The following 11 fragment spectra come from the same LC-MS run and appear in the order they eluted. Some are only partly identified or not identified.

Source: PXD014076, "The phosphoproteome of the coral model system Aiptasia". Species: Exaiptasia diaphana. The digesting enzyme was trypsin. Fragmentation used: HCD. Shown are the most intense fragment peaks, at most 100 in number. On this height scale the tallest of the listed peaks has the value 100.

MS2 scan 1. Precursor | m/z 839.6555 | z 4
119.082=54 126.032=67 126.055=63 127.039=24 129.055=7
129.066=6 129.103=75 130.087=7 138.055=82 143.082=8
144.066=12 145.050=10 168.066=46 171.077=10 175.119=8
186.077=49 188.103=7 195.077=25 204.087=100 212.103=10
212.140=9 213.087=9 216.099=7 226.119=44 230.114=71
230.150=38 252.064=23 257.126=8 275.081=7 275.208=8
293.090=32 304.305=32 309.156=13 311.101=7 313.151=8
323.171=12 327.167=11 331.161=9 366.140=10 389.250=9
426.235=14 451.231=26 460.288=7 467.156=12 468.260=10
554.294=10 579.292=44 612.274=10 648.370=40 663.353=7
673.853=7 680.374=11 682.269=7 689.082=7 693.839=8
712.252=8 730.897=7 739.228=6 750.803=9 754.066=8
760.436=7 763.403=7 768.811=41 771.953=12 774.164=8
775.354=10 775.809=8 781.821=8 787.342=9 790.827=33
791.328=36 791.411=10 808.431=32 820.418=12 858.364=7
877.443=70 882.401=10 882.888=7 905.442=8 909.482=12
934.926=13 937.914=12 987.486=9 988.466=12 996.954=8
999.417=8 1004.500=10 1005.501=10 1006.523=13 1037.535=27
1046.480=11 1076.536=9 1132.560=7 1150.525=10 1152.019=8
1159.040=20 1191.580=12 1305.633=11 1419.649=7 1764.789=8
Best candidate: TQTKPPQQQPQTVQSQEDNNAQGGDSTANKK as its M+2 isotope
Match confidence: high
Mods: none
Explained intensity: 34%
Bonds covered: 16 of 30
What each peak is:
  129.103 y1-18
  230.114 b2
  877.443 y9
  579.292 internal PPQQQ
  648.370 y6
  1037.535 b9
  451.231 internal PPQQ
  1159.040 y22^2
  426.235 internal PQTV
  309.156 internal PQT-18
  323.171 internal PPQ
  988.466 y10-17
  937.914 y18-17^2
  909.482 b8
  820.418 y8
  1046.480 y20^2
  327.167 internal PQT
  1005.501 y10
  1150.525 y22-17^2
  212.103 b2-18
  882.401 y17^2
  554.294 internal PQTVQ
  987.486 y10-18
  389.250 y3
  213.087 b2-17
  1076.536 y11
  331.161 b3
  313.151 b3-18
  257.126 internal AQG
  275.208 y2
  1419.649 y14
  763.403 y7
  130.087 y1-17
  460.288 y4

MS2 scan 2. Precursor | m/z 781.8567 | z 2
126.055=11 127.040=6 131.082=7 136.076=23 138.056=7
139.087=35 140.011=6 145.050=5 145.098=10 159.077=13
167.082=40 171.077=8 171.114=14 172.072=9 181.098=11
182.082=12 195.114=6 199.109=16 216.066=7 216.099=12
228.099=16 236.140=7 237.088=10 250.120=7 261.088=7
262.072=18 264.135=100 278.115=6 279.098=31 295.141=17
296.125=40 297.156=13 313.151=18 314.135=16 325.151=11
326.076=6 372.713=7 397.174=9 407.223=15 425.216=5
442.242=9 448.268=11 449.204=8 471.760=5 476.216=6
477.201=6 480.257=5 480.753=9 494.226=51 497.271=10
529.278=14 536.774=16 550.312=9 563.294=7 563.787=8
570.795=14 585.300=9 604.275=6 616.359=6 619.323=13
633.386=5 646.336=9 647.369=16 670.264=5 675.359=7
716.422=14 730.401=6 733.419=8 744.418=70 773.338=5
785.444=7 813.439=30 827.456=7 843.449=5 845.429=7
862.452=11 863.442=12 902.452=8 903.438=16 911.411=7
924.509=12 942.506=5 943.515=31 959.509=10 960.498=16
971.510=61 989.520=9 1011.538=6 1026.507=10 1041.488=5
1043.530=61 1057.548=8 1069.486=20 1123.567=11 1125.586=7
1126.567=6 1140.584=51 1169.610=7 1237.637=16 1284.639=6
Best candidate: SAS[+79.9663]PPPRPAQPTNY
Match confidence: fairly high
Mods: phosphorylation on S3
Explained intensity: 43%
Bonds covered: 9 of 13
What each peak is:
  1043.530 y9
  971.510 b10-98
  1140.584 y10
  494.226 y4
  296.125 y2
  279.098 y2-17
  136.076 imm(Y)
  1069.486 b10
  313.151 internal PTN
  295.141 internal PTN-18
  228.099 b3-98
  1237.637 y11
  647.369 internal PPRPAQ
  570.795 y10^2
  619.323 y11^2
  159.077 b2
  297.156 internal PAQ
  182.082 y1
  448.268 internal PPPR
  325.151 b4-98
  1123.567 y10-17
  1026.507 y9-17
  397.174 y3
  550.312 internal PRPAQ
  1169.610 b12-98
  675.359 b7-98
  131.082 a2
  326.076 b3
  616.359 internal PPPRPA
  604.275 y5-18
  278.115 y2-18
  477.201 y4-17
  476.216 y4-18
  773.338 b7
  843.449 b9-98
  1041.488 a10

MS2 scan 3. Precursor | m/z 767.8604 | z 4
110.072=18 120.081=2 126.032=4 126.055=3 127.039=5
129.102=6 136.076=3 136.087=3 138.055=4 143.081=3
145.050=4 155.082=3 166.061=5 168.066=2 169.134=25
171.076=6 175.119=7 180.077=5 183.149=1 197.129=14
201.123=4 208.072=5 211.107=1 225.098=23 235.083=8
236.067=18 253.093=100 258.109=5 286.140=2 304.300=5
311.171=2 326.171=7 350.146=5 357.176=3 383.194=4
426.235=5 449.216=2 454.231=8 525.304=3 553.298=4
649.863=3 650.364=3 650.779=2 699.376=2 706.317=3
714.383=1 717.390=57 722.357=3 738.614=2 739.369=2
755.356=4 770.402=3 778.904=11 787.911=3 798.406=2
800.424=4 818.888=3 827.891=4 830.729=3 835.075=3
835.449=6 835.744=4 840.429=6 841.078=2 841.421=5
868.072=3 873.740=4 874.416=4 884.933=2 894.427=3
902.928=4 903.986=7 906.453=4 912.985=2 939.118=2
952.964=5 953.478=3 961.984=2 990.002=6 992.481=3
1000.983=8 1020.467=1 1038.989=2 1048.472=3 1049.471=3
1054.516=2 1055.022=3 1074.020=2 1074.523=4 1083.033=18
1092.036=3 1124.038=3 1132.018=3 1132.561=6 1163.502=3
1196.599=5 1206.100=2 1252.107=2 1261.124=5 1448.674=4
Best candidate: DHPVEGAVGEGDHIEEVSGRVT[+79.9663]PSGTLSR as its M+1 isotope
Match confidence: fairly high
Lower-ranked matches: DHPVEGAVGEGDHIEEVS[+79.9663]GRVTPSGTLSR as its M+1 isotope - very low
The peaks do not settle the modification site.
Mods: phosphorylation on T22
Explained intensity: 69%
Bonds covered: 13 of 28
What each peak is, taking the likeliest candidate:
  253.093 b2
  717.390 y7
  169.134 internal PV-28
  225.098 a2
  1083.033 y21-98^2
  110.072 imm(H)
  197.129 internal PV
  778.904 y15-98^2
  235.083 b2-18
  454.231 internal PVEGA
  175.119 y1
  326.171 internal PVE
  903.986 y17-98^2
  990.002 y19-98^2
  1132.561 y22-98^2
  835.449 y16-98^2
  1196.599 y24-98^2
  1261.124 y25-98^2
  350.146 b3
  258.109 internal EGA
  952.964 y17^2
  201.123 internal LS
  827.891 y15^2
  383.194 internal PVEG
  553.298 internal PVEGAV
  800.424 y8-98
  873.740 y25^3
  706.317 b7
  1049.471 b11 isotope
  1163.502 b12
  1048.472 b11
  1132.018 y21^2
  650.364 y13-98^2 isotope
  357.176 internal VEGA
  649.863 y13-98^2
  1055.022 y20-98^2 isotope
  818.888 y15-18^2
  830.729 y24^3
  939.118 y27^3
  449.216 b4
  286.140 internal VEG
  1038.989 y19^2
  699.376 y7-18
  650.779 b13^2
  1054.516 y20-98^2
  714.383 y14-98^2

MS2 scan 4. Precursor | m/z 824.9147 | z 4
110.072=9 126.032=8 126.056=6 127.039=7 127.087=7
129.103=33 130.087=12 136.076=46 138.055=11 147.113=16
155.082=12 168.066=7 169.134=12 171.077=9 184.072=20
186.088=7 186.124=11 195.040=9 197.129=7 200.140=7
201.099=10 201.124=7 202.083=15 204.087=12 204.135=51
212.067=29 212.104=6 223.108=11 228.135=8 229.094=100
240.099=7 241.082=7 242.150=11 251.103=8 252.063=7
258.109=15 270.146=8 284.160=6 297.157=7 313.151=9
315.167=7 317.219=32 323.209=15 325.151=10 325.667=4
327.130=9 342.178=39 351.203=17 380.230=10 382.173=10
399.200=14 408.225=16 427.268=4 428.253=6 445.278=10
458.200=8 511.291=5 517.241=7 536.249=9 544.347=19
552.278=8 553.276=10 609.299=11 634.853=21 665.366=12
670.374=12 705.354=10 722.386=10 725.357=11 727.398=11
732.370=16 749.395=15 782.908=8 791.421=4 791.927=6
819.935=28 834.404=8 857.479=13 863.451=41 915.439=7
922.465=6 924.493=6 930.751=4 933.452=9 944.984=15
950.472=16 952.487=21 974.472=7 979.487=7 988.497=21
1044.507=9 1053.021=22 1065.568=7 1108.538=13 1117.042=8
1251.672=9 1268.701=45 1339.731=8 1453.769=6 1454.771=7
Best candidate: NNIGPGPVSNIQESYSGQNAPTGRPTDVQIGK as its M+1 isotope
Match confidence: high
Mods: none
Explained intensity: 78%
Bonds covered: 22 of 31
What each peak is:
  229.094 b2
  204.135 y2
  136.076 imm(Y)
  1268.701 y12
  863.451 y17^2
  342.178 b3
  129.103 y1-18
  317.219 y3
  212.067 b2-17
  819.935 y16^2
  1053.021 y20^2
  634.853 y12^2
  988.497 y19^2
  184.072 internal SN-18
  544.347 y5
  351.203 internal PGPV
  147.113 y1
  950.472 b10
  732.370 b8-17
  258.109 internal QE
  202.083 internal SN
  944.984 y18^2
  749.395 b8
  399.200 b4
  857.479 y8
  1108.538 y21-17^2
  670.374 y13^2
  155.082 internal GP
  130.087 y1-17
  169.134 internal PV-28
  727.398 y14^2
  223.108 internal SY-28
  186.124 y2-18
  242.150 internal IQ
  553.276 b6
  325.151 b3-17
  382.173 b4-17
  445.278 y4
  201.099 a2
  1251.672 y12-17
  933.452 b10-17
  1044.507 y20-17^2
  536.249 b6-17
  270.146 internal APT
  1339.731 y13
  552.278 internal PGPVSN
  228.135 internal NI
  251.103 internal SY
  782.908 y15-17^2
  1117.042 y21^2
  200.140 internal NI-28
  315.167 internal SNI
  197.129 internal PV
  186.088 internal GQ
  297.157 internal SNI-18
  979.487 y19-18^2
  240.099 internal QE-18
  1454.771 y14 isotope
  127.087 internal GP-28
  791.927 y15^2 isotope
  212.104 internal GPG
  1453.769 y14
  284.160 internal PVS
  428.253 y4-17
  511.291 internal PVSNI
  427.268 y4-18
  791.421 y15^2

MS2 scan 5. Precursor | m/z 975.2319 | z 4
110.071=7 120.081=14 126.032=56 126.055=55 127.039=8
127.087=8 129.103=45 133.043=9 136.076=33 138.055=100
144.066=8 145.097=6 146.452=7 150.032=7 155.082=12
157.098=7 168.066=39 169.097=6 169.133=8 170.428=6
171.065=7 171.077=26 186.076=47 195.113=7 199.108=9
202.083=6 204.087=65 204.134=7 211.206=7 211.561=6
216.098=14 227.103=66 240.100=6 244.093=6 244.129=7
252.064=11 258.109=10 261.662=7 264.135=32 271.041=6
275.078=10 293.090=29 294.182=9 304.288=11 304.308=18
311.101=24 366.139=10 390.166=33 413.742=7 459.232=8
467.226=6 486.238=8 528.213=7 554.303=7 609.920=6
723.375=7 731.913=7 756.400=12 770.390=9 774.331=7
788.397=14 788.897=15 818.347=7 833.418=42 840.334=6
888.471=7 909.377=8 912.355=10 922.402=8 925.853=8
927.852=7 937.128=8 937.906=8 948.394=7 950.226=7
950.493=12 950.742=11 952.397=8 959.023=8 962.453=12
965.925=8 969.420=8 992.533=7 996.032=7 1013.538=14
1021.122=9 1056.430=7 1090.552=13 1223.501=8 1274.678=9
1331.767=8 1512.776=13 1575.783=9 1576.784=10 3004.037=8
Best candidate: SQPEYSSPPPPS[+79.9663]RPGQAPPVALP[+15.9949]GMAIKEPSSGPNFK as its M+2 isotope
Match confidence: low
Lower-ranked matches: SQPEYSS[+79.9663]PPPPSRPGQAPPVALPGM[+15.9949]AIKEPSSGPNFK as its M+2 isotope - very low; SQPEY[+79.9663]SSPPPPSRPGQAPPVALPGM[+15.9949]AIKEPSSGPNFK as its M+2 isotope - very low; SQPEYSSPPPPS[+79.9663]RPGQAPPVALPGM[+15.9949]AIKEPSSGPNFK as its M+2 isotope - very low
The peaks do not settle the modification site.
What each peak is, taking the likeliest candidate:
  129.103 y1-18
  833.418 y8
  136.076 imm(Y)
  788.897 y15^2 isotope
  216.098 b2
  788.397 y15^2
  120.081 imm(F)
  1090.552 y10
  962.453 y9
  1576.784 y15 isotope
  294.182 y2
  1575.783 y15
  1274.678 y12
  922.402 b17^2
  950.226 parent-98^4

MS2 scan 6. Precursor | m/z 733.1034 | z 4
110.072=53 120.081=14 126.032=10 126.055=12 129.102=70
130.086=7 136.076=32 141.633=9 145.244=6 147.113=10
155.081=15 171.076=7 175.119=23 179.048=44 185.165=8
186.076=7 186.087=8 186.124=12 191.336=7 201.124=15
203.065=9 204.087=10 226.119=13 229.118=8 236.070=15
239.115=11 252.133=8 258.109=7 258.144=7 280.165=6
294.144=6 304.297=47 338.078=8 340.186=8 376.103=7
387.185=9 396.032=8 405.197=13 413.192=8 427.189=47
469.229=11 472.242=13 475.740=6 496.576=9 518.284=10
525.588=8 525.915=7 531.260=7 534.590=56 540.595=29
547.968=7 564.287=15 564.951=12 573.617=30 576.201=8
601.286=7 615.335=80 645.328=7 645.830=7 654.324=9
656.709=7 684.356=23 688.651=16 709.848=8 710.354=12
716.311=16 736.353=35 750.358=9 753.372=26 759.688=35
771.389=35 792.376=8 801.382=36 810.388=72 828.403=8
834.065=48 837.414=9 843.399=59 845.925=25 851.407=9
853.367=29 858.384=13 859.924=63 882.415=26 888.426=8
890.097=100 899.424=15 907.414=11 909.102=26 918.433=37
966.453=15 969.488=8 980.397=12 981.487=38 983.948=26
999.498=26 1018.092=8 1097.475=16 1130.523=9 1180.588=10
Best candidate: DDKIEDHIITHTSNVIVESS[+79.9663]PLEEK as its M+1 isotope
Match confidence: fairly high
Lower-ranked matches: DDKIEDHIITHTSNVIVES[+79.9663]SPLEEK as its M+1 isotope - very low
The peaks do not settle the modification site.
Mods: phosphorylation on S20
Explained intensity: 43%
Bonds covered: 15 of 24
What each peak is, taking the likeliest candidate:
  615.335 y5
  810.388 b14^2
  129.102 y1-18
  859.924 b15^2
  110.072 imm(H)
  427.189 b7^2
  801.382 b14-18^2
  771.389 y7-98
  573.617 b15^3
  853.367 b7
  540.595 b14^3
  753.372 b13^2
  999.498 y9-98
  684.356 y6-98
  716.311 b6
  1097.475 y9
  966.453 b8
  405.197 y3
  472.242 b4
  710.354 b12^2 isotope
  980.397 y8-18
  469.229 internal PLEE
  147.113 y1
  1180.588 b10
  518.284 y4
  851.407 b15-17^2
  387.185 y3-18
  203.065 a2
  340.186 internal PLE
  709.848 b12^2
  130.086 y1-17
  601.286 b5
  258.144 y2-18
  171.076 b3-18^2
  531.260 b9-18^2

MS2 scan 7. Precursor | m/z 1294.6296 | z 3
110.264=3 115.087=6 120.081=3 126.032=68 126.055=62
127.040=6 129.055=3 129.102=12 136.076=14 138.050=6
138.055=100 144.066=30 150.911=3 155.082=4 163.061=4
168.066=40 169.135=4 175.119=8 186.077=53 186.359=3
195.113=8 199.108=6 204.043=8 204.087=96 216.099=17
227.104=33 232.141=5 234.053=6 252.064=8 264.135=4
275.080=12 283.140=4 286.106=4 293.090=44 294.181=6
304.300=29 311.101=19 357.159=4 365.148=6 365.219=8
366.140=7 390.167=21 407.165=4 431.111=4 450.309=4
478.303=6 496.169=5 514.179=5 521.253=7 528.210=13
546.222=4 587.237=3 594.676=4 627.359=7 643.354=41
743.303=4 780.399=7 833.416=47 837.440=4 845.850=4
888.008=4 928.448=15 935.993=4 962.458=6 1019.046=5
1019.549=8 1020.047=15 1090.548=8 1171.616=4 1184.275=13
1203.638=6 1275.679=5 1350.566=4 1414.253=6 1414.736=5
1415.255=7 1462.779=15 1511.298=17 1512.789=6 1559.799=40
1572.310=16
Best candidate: SQPEYSS[+79.9663]PPPPSRPGQAPPVALPGMAIKEPSSGPNFK as its M+2 isotope
Match confidence: low
Lower-ranked matches: SQPEYS[+79.9663]SPPPPSRPGQAPPVALPGMAIKEPSSGPNFK as its M+2 isotope - very low; SQPEY[+79.9663]SSPPPPSRPGQAPPVALPGMAIKEPSSGPNFK as its M+2 isotope - very low; S[+79.9663]QPEYSSPPPPSRPGQAPPVALPGMAIKEPSSGPNFK as its M+2 isotope - very low
The peaks do not settle the modification site.
What each peak is, taking the likeliest candidate:
  833.416 y8
  1559.799 y15
  216.099 b2
  1511.298 y30^2
  1020.047 y20^2 2nd isotope
  1462.779 y29^2
  136.076 imm(Y)
  129.102 y1-18
  1019.549 y20^2 isotope
  1090.548 y10
  780.399 y15^2
  294.181 y2
  1203.638 y11
  962.458 y9
  1414.253 y28^2
  1019.046 y20^2
  120.081 imm(F)

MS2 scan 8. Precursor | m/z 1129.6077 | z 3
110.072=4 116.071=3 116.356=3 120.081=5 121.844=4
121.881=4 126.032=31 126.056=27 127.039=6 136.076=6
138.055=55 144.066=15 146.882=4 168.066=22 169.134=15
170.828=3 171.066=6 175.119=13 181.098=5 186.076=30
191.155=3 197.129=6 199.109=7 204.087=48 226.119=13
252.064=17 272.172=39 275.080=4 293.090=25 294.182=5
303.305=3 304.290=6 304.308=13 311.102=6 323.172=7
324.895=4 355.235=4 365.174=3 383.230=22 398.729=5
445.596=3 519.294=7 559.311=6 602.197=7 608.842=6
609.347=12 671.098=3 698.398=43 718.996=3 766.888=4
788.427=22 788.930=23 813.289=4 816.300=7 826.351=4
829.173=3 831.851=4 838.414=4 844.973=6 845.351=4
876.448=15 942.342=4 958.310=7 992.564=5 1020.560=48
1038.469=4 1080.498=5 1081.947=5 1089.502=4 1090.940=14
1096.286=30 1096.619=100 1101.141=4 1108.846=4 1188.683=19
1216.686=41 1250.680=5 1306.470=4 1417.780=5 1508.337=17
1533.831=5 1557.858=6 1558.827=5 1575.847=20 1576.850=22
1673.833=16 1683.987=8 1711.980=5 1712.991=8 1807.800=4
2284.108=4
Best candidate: RQQITAPPQPVPTIAIPEVTEEIPARLS[+79.9663]PR as its M+2 isotope
Match confidence: fairly high
Mods: phosphorylation on S28
Explained intensity: 51%
Bonds covered: 8 of 29
What each peak is:
  1096.619 parent-98^3 isotope
  1020.560 b9
  698.398 b6
  1216.686 b11
  272.172 y2
  1096.286 parent-98^3
  788.930 y14-98^2 isotope
  383.230 internal ITAP
  788.427 y14-98^2
  1576.850 y14-98 isotope
  1575.847 y14-98
  1188.683 a11
  1508.337 b28-98^2
  1673.833 y14
  876.448 y7
  175.119 y1
  609.347 b5-18
  1712.991 b16 isotope
  1683.987 a16
  323.172 internal PPQ
  519.294 internal PPQPV
  844.973 y15-98^2
  559.311 b10^2
  608.842 b11^2
  1711.980 b16
  1250.680 y11-98
  294.182 internal PVP
  992.564 a9

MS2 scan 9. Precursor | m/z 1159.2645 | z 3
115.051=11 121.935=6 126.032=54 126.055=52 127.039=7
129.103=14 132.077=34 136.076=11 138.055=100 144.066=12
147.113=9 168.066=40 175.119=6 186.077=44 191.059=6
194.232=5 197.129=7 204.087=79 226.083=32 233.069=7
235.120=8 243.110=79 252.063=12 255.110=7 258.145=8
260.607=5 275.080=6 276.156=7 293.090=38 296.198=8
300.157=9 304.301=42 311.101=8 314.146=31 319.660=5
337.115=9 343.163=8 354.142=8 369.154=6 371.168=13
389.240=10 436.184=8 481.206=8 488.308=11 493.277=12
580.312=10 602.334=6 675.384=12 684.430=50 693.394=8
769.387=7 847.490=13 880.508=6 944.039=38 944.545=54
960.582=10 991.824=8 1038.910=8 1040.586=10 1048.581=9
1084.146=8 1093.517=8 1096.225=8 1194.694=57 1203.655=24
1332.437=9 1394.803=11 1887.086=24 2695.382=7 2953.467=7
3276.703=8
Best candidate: NQAGVDALVM[+15.9949]TNDNQPPQGLSIPHLYPVVLEK as its M+2 isotope
Match confidence: medium
Lower-ranked matches: NQAGVDALVM[+15.9949]TNDN[+0.9840]QPPQGLSIPHLYPVVLEK as its M+1 isotope - very low; NQAGVDALVM[+15.9949]TN[+0.9840]DNQPPQGLSIPHLYPVVLEK as its M+1 isotope - very low
The extra dalton could be deamidation or an isotope peak.
What each peak is, taking the likeliest candidate:
  243.110 b2
  1194.694 y10
  944.545 y17^2 isotope
  684.430 y6
  944.039 y17^2
  226.083 b2-17
  314.146 b3
  1887.086 y17
  129.103 y1-18
  371.168 b4
  847.490 y7
  493.277 internal PPQGL
  488.308 y4
  1394.803 y12
  136.076 imm(Y)
  960.582 y8
  580.312 internal PPQGLS
  389.240 y3
  147.113 y1
  300.157 internal DAL
  343.163 internal AGVD
  296.198 internal PVV
  354.142 b4-17
  258.145 y2-18
  769.387 b8
  276.156 y2

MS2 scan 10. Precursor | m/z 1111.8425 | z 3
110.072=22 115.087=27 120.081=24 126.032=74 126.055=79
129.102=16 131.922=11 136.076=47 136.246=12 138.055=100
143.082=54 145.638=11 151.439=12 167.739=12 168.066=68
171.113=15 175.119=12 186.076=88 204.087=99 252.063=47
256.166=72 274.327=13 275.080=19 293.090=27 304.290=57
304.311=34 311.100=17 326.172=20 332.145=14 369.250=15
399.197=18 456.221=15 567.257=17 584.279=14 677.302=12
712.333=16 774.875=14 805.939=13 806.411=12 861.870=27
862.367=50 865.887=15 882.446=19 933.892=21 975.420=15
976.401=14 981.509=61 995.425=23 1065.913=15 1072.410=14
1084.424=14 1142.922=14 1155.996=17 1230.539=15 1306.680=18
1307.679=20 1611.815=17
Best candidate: VLLNN[+0.9840]DGNQQVT[+79.9663]TEDGFTPIDVAVQQGHDK
Match confidence: very low
Lower-ranked matches: VLLNNDGN[+0.9840]QQVT[+79.9663]TEDGFTPIDVAVQQGHDK - very low; VLLN[+0.9840]NDGNQQVT[+79.9663]TEDGFTPIDVAVQQGHDK - very low; VLLNNDGNQ[+0.9840]QVT[+79.9663]TEDGFTPIDVAVQQGHDK - very low
What each peak is, taking the likeliest candidate:
  981.509 y9
  120.081 imm(F)
  110.072 imm(H)
  1307.679 y12 isotope
  882.446 y8
  1306.680 y12
  399.197 y3
  567.257 y5-17
  1611.815 y15
  712.333 y6
  129.102 y1-18
  456.221 y4
  584.279 y5
  806.411 y15^2

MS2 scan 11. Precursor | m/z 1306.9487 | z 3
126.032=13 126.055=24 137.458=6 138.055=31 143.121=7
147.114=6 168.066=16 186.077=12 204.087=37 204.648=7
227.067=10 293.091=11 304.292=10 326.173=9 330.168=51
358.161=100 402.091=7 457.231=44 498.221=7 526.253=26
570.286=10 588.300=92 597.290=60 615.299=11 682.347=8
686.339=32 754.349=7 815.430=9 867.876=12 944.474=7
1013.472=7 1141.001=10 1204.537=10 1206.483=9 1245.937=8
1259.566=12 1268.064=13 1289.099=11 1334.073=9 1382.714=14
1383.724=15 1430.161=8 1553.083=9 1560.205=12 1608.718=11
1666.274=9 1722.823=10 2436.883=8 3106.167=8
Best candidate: S[+79.9663]DIVSAALANENIGPSDVTETNQQPEVLENIPTENK as its M+2 isotope
Match confidence: very low
Lower-ranked matches: SDIVS[+79.9663]AALANENIGPSDVTETNQQPEVLENIPTENK as its M+2 isotope - very low; S[+79.9663]DIVSAALANENIGPSDVTETN[+0.9840]QQPEVLENIPTENK as its M+1 isotope - very low; S[+79.9663]DIVSAALANEN[+0.9840]IGPSDVTETNQQPEVLENIPTENK as its M+1 isotope - very low
What each peak is, taking the likeliest candidate:
  588.300 y5
  1383.724 y12 isotope
  1382.714 y12
  570.286 y5-18
  815.430 y7
  944.474 y8
  147.114 y1